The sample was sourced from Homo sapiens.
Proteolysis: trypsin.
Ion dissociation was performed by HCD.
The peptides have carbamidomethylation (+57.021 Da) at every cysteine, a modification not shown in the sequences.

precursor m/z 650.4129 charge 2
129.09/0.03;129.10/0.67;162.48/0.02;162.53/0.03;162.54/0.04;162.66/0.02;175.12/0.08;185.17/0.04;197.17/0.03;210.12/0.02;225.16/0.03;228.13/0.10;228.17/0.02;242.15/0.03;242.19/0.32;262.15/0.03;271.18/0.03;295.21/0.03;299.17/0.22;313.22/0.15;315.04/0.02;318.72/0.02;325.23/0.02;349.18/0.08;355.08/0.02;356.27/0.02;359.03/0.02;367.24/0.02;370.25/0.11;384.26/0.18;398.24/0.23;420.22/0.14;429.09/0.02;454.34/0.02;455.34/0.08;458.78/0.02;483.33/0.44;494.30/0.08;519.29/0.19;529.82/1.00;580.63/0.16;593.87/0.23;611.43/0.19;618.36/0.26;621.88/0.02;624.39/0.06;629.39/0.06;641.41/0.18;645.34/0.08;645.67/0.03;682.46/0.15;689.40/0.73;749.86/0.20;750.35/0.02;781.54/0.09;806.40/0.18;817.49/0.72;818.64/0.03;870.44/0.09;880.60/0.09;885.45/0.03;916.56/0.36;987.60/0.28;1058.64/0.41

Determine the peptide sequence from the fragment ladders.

Precursor m/z 650.4129, charge 2+, neutral mass 1298.811 Da.

y ions, from the C-terminus, starting at water plus a proton (19.018):
y1 175.12: +156.10 = R
y2 262.15: +87.03 = S
y3 349.18: +87.03 = S
y4 420.22: +71.04 = A
y5 519.29: +99.07 = V
y6 618.36: +99.07 = V
y7 689.40: +71.04 = A
y8 817.49: +128.09 = K
y9 916.56: +99.07 = V
y10 987.60: +71.04 = A
y11 1058.64: +71.04 = A
MH+ exceeds the last y ion by 241.18, corresponding to a gap consistent with K + L/I

Here is the b series, read from the N-terminus and starting from a proton (1.007):
b2 242.19: +241.18 = a gap consistent with K + L/I
b3 313.22: +71.03 = A
b4 384.26: +71.04 = A
b5 483.33: +99.07 = V
b6 611.43: +128.10 = K
b7 682.46: +71.03 = A
b8 781.54: +99.08 = V
b9 880.60: +99.06 = V

What the steps support is {241.18}AAVKAVVASSR; they leave the rest open.

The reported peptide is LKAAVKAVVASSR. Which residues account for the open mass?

241.18: LK, 241.179 by calculation
Total: 1298.803 Da calculated, 1298.811 Da from the precursor.

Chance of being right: 99%
Peak identities:
y1	175.12
y2	262.15
y3	349.18
y4	420.22
y5	519.29
y6	618.36
y7	689.40
y8	817.49
y9	916.56
y9(2+)	458.78
y10	987.60
y10(2+)	494.30
y11	1058.64
y11(2+)	529.82
y12(2+)	593.87
b2	242.19
b3	313.22
b4	384.26
b5	483.33
b6	611.43
b7	682.46
b8	781.54
b9	880.60
b2-17	225.16
b3-18	295.21
b4-17	367.24
a4	356.27
a5	455.34
p-18(2+)	641.41
VK internal	228.17
AAV internal	242.15
KAA internal	271.18
KAAV internal	370.25